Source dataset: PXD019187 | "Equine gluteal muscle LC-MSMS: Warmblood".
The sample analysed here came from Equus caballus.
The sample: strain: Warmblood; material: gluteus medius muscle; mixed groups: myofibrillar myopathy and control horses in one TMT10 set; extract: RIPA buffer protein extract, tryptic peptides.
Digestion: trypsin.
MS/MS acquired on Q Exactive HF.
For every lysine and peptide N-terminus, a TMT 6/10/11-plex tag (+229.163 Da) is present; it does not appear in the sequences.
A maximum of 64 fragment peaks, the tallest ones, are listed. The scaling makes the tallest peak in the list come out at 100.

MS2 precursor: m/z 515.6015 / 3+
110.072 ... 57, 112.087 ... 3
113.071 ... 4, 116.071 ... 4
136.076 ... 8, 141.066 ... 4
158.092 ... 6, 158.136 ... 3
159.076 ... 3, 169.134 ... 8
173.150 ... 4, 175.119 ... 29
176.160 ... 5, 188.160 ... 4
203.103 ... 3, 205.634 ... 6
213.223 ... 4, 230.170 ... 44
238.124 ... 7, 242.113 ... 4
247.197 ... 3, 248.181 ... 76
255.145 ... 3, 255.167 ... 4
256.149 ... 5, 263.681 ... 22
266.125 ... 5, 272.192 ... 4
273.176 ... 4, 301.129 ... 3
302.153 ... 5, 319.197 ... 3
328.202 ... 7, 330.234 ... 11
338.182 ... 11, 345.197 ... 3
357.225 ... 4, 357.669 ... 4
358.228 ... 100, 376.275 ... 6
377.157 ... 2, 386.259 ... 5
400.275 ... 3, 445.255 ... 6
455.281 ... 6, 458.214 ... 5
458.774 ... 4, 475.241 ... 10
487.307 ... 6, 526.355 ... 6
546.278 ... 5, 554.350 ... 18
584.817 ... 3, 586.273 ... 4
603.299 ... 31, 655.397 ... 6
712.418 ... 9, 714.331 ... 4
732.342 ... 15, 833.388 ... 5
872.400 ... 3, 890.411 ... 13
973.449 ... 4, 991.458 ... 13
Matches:
1. QPVTGTEGAHYR (prob. 99%)
Modified residues: only the fixed ones; Chemical formula: C64[13C]4H106N19[15N]O21; Theoretical neutral mass: 1543.7946 Da; Matched intensity: 67%; Bonds covered: 11 of 11; Measured neutral mass: 1543.783 Da
Marked peaks: 110.072 (imm. H); 112.087 (imm. R-NH3); 136.076 (imm. Y); 141.066 (internal-TG-H2O); 158.092 (y1-NH3); 159.076 (internal-TG); 175.119 (y1); 230.170 (tag ion); 238.124 (y3²⁺); 266.125 (internal-GAH); 301.129 (internal-HY); 302.153 (y5²⁺); 330.234 (a1); 338.182 (y2); 357.669 (y6-H2O²⁺); 358.228 (b1); 455.281 (b2); 458.214 (y3-NH3); 475.241 (y3); 526.355 (a3); 546.278 (y4); 554.350 (b3); 586.273 (y5-NH3); 603.299 (y5); 655.397 (b4); 712.418 (b5); 714.331 (y6-H2O); 732.342 (y6); 833.388 (y7); 872.400 (y8-H2O); 890.411 (y8); 973.449 (y9-H2O); 991.458 (y9)